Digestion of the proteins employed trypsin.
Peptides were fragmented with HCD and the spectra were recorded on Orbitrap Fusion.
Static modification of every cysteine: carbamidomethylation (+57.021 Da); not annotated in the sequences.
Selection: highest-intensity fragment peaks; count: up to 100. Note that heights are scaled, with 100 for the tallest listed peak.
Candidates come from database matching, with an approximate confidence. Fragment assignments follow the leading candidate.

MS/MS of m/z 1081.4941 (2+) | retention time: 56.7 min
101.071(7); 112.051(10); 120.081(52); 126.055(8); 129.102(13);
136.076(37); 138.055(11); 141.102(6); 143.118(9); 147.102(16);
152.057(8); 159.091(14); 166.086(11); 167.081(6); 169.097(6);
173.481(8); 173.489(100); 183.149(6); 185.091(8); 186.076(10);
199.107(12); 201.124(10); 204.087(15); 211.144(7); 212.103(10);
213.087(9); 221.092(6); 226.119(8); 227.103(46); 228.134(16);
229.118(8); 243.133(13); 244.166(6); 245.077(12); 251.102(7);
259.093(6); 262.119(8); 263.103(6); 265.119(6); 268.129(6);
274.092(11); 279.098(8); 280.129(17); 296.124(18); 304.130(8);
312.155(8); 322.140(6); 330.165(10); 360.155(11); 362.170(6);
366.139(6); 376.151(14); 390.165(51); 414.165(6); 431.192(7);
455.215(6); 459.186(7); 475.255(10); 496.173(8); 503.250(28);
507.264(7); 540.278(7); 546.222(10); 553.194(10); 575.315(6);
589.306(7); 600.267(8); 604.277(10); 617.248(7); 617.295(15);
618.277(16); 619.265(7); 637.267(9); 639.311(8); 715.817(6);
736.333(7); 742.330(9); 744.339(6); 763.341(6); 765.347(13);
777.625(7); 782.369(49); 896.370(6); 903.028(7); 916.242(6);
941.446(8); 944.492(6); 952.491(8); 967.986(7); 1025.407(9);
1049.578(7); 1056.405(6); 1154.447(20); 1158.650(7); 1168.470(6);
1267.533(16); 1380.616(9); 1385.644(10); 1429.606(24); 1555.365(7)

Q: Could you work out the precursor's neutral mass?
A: 2160.974 Da; that is (m/z − 1.00728) times 2.

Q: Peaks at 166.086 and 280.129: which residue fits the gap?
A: A residue mass of 114.043, that of asparagine (N), matches the observed gap of 114.043.

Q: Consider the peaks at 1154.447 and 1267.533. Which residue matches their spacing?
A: A gap of 113.086 fits leucine or isoleucine (L/I), residue mass 113.084.

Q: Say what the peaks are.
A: y1 +F = 166.086, y2 +N = 280.129, y6 = 782.369, b4 = 507.264, b6 +DN = 736.333, b7 +C = 896.370, b8 +E = 1025.407, b9 +E = 1154.447, b10 +L = 1267.533, b11 +I = 1380.616, y2-H2O = 262.119, y2-NH3 = 263.103, y6-NH3 = 765.347, b5-H2O = 604.277, internal IM(ox)D = 376.151, internal PEY = 390.165, internal IPEY = 503.250, internal PEYLN = 617.295, imm(F) = 120.081, imm(Y) = 136.076

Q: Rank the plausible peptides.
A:
#1 VFIM(ox)DNCEELIPEYLNF, 99%

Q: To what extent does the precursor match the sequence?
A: The calculated value is m/z 1081.4947, and the resulting error is -0.5 ppm.

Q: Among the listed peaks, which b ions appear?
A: b4, b6, b7, b8, b9, b10 and b11.

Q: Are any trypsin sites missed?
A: Missed sites: 0.

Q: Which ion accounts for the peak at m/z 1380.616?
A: m/z 1380.616 is due to b11, that is, the first 11 residues (VFIMDNCEELI), charge 1+.